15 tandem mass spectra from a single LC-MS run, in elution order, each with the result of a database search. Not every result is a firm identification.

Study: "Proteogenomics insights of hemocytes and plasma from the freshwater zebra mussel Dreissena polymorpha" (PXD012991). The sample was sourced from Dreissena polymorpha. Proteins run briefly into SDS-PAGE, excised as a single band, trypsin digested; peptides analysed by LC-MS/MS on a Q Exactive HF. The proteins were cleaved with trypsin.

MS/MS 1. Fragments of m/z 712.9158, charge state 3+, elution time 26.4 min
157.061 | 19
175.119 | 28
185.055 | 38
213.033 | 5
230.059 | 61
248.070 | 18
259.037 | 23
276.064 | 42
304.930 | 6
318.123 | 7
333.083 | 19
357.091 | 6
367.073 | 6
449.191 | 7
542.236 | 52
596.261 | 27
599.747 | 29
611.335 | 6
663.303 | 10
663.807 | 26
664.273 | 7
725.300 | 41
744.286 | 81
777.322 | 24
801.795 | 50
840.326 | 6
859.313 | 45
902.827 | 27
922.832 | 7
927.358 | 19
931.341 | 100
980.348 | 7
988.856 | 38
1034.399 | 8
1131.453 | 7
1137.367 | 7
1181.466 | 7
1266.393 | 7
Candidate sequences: no confident match

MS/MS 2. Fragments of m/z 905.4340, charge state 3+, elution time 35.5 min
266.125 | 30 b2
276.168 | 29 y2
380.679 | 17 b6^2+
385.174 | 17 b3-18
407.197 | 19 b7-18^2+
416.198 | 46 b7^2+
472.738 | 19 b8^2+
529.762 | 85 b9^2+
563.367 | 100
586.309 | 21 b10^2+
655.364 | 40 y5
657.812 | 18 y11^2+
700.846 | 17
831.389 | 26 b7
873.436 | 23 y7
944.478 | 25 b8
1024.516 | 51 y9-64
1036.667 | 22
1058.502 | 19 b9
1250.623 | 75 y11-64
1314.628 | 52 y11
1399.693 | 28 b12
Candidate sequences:
#1 HQHQQTAINLNNPESQAM(ox)HLETR as its M+1 isotope	moderate
#2 HQHQQTAINLNN(deam)PESQAM(ox)HLETR	very weak
Protein match: Eukaryotic translation initiation factor 3 subunit A (DPMN_164992, A0A9D4EW33)
Location: 211-233

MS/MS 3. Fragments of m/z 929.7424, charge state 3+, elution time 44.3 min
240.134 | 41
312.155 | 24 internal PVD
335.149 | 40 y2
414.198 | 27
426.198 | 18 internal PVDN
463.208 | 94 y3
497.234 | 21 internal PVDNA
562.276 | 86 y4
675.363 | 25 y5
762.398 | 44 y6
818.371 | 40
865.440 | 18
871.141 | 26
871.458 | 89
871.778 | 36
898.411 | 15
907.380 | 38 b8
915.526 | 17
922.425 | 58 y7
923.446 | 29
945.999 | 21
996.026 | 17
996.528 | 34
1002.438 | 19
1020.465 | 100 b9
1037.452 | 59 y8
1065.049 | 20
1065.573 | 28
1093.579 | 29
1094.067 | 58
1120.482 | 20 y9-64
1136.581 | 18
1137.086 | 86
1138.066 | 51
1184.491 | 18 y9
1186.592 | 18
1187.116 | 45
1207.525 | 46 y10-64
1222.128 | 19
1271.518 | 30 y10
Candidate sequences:
#1 TTC(cam)GTKEEIPVDNASM(ox)DC(cam)SIVQC(cam)R	weak

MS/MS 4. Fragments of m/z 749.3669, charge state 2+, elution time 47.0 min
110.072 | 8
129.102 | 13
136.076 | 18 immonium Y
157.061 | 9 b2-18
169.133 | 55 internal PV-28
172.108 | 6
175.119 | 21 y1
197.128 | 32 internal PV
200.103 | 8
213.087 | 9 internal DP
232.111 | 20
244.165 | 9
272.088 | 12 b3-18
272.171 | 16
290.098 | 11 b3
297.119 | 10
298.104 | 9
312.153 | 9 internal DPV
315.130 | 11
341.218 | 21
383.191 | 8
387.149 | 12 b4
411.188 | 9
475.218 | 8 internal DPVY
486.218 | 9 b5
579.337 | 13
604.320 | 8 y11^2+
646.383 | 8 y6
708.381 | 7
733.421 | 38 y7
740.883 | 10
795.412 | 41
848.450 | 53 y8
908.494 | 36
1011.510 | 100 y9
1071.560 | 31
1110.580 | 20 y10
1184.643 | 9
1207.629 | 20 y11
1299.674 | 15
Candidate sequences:
#1 SSDPVYDSTTAVVR as its M+1 isotope	very strong
Explained intensity: 59%
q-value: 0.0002

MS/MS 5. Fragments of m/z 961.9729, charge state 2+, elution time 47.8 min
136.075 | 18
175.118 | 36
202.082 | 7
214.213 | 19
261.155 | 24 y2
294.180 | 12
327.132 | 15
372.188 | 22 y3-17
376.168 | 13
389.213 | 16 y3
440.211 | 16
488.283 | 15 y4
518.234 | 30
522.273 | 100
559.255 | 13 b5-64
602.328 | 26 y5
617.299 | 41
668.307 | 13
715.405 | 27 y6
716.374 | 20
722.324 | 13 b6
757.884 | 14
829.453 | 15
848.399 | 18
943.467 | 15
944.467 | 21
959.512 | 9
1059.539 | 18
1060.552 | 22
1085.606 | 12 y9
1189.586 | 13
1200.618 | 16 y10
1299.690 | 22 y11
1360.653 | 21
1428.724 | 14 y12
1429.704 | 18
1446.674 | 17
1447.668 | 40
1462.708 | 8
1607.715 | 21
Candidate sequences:
#1 M(ox)SMKEVDEQLLNVQNK as its M+1 isotope	weak
#2 M(ox)SMKEVDEQILNVQNK as its M+1 isotope	weak
#3 MSM(ox)KEVDEQLLNVQNK as its M+1 isotope	very weak

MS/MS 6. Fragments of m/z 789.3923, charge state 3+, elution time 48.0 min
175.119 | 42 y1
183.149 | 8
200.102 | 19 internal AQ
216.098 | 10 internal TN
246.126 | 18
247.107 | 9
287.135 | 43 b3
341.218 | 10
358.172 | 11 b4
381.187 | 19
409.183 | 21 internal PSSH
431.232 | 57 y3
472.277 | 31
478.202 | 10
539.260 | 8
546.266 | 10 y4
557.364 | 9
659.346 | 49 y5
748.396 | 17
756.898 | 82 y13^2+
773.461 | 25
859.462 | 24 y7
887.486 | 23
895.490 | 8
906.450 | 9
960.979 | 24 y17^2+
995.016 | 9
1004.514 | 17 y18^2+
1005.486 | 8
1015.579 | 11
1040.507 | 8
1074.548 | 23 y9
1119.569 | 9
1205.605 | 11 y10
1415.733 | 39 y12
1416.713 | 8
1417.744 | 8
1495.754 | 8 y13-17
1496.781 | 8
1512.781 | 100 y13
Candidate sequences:
#1 SAQASPSSHPPLMTNTVLDQQR as its M+1 isotope	very strong
Explained intensity: 68%
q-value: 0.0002
Protein match: MI domain-containing protein (DPMN_009595, A0A9D4S073)
Location: 372-393

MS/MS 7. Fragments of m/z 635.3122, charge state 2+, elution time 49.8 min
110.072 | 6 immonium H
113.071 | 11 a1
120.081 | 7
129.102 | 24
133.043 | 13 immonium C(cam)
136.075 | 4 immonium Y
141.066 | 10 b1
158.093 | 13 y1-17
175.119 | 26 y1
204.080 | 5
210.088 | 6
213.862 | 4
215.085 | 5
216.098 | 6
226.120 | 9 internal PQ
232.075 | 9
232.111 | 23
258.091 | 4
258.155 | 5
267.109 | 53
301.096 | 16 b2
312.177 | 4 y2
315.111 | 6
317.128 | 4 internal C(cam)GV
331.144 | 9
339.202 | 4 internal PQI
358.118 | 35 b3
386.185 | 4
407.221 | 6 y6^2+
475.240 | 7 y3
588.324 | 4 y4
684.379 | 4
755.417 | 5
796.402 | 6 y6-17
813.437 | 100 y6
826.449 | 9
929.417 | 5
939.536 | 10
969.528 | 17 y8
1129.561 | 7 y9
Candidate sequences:
#1 (carb)-PC(cam)GVPQIYHR	strong
Explained intensity: 60%
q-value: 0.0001
Protein match: Small ribosomal subunit protein uS4 (DPMN_034282, A0A9D4M6J5)
Location: 2-11

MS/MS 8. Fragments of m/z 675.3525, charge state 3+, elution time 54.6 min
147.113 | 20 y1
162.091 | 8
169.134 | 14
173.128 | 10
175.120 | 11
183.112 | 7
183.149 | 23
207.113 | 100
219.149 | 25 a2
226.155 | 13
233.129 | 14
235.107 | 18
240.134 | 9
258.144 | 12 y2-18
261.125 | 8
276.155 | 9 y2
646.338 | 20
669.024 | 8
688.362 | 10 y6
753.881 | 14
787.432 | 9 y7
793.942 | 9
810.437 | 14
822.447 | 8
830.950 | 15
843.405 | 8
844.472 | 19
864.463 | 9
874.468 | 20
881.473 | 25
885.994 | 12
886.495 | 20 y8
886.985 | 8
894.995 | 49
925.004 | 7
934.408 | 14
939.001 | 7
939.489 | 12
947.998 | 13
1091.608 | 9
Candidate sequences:
#1 FVKDAFHEYVVNGLQEK as its M+1 isotope	strong
Explained intensity: 16%
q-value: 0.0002
Protein match: Mannosylglycerate hydrolase MGH1-like glycoside hydrolase domain-containing protein (DPMN_008827, A0A9D4MVV2)
Location: 323-339

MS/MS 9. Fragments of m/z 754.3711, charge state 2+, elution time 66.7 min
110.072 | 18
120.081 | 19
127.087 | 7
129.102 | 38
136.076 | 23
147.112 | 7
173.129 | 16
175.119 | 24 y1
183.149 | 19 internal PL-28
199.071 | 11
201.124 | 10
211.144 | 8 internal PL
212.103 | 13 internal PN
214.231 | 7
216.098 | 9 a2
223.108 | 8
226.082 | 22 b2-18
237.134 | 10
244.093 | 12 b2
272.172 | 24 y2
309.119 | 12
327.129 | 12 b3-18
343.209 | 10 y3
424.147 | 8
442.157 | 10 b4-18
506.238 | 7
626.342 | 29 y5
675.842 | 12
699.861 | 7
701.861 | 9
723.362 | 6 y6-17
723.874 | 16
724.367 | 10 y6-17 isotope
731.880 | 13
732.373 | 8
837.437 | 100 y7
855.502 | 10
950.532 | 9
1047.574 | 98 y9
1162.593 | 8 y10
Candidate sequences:
#1 ENTDPLPNPWAPR as its M+1 isotope	very strong
Explained intensity: 59%
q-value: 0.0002
Protein match: Ubiquilin (DPMN_143513, A0A9D4GGE4)
Location: 150-162

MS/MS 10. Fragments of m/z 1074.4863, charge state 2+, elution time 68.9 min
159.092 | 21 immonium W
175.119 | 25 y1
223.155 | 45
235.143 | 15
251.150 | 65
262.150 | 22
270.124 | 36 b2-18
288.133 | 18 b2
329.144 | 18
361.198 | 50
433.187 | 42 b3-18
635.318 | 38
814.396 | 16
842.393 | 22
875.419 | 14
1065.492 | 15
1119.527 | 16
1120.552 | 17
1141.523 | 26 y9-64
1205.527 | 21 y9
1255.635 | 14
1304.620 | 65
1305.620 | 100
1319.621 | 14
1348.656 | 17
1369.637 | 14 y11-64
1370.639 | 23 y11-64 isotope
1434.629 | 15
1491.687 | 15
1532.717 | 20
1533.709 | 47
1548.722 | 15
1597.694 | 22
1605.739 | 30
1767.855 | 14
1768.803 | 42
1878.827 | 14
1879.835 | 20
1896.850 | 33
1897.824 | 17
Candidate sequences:
#1 WTYVYDISDDYKQM(ox)FR as its M+2 isotope	weak

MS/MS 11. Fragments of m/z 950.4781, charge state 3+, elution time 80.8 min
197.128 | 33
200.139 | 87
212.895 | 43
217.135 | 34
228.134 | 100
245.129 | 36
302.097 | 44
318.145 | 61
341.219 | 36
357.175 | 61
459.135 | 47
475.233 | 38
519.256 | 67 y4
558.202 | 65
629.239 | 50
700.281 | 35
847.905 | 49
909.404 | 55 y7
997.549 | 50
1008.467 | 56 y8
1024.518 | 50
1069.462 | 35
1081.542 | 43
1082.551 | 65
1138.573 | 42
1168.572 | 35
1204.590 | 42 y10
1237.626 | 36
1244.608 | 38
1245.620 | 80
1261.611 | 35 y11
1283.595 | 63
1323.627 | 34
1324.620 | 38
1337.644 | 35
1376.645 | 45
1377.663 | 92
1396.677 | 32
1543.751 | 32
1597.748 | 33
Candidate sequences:
#1 SKPFFPGLITYM(ox)TSGPVVC(cam)MVWEGK as its M+2 isotope	weak

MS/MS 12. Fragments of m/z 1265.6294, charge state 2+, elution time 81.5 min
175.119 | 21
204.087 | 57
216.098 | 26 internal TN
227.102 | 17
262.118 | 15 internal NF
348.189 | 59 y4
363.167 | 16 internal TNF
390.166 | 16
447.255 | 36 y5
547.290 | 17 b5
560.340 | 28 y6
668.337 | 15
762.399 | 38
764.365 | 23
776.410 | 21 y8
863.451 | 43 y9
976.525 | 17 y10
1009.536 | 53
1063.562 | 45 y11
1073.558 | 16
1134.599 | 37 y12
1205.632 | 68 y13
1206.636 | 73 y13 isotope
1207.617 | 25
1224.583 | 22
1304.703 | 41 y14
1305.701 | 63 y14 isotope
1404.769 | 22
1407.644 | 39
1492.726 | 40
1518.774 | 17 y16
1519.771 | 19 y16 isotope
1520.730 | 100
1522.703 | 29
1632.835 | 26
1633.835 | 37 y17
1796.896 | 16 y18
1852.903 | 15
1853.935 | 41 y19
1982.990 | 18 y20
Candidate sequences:
#1 AITNFEGYN(deam)DVVAASLSSELVGGSK as its M+1 isotope	weak
#2 AITNFEGYNDVVAASLSSELVGGSK as its M+2 isotope	very weak
Protein match: Thymus-specific serine protease (DPMN_171777, A0A9D4E1T4)
Location: 196-220

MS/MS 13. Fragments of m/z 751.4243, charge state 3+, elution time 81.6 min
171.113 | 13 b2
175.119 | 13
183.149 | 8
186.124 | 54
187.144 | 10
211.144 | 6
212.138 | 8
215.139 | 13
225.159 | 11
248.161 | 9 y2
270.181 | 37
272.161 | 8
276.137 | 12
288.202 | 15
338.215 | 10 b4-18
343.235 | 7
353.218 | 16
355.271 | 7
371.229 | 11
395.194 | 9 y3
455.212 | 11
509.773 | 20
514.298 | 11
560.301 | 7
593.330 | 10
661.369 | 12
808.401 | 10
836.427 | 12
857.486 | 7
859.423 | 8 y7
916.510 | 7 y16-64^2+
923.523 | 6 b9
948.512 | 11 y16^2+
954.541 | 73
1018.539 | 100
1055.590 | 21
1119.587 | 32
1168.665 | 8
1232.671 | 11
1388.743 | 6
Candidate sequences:
#1 GLGKPLEDILKEVHDVIM(ox)KT as its M+1 isotope	moderate

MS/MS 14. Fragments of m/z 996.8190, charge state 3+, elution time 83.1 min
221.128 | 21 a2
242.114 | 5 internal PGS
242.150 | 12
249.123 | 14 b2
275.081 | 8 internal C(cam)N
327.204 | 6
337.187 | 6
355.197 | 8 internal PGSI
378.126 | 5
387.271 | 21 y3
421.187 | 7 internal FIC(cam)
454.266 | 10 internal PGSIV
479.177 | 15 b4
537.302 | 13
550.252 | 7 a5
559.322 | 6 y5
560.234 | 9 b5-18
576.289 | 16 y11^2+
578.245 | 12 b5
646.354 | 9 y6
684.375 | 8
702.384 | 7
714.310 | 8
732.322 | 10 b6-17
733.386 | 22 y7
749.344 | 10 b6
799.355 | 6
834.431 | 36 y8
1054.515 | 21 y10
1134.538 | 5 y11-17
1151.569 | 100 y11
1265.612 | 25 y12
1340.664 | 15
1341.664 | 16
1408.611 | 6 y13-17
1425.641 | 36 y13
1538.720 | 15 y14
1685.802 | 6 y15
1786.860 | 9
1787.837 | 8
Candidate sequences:
#1 TFDDVK(carb)PGSIVTFIC(cam)NPGYTSSGDLVR	strong
Explained intensity: 79%
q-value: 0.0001
Protein match: Sushi domain-containing protein (DPMN_100300, A0A9D4LH93)
Location: 550-576

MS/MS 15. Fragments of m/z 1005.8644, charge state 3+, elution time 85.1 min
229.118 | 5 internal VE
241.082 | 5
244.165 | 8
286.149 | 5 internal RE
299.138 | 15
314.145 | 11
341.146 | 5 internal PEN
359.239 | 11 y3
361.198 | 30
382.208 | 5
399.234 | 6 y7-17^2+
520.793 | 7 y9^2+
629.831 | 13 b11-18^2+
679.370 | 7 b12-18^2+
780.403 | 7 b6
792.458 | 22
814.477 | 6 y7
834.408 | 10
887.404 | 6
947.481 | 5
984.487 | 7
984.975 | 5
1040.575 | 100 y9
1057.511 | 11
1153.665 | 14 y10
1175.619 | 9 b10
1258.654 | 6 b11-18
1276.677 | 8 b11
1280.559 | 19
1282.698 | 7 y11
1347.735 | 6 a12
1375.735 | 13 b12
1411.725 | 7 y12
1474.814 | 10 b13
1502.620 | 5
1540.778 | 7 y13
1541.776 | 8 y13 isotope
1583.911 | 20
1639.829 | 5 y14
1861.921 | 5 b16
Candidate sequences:
#1 ALYFREPQGLTVVEEEIPENLLDLAR as its M+1 isotope	strong
Explained intensity: 60%
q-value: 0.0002
Protein match: Tr-type G domain-containing protein (DPMN_134353, A0A9D4JET9)
Location: 216-241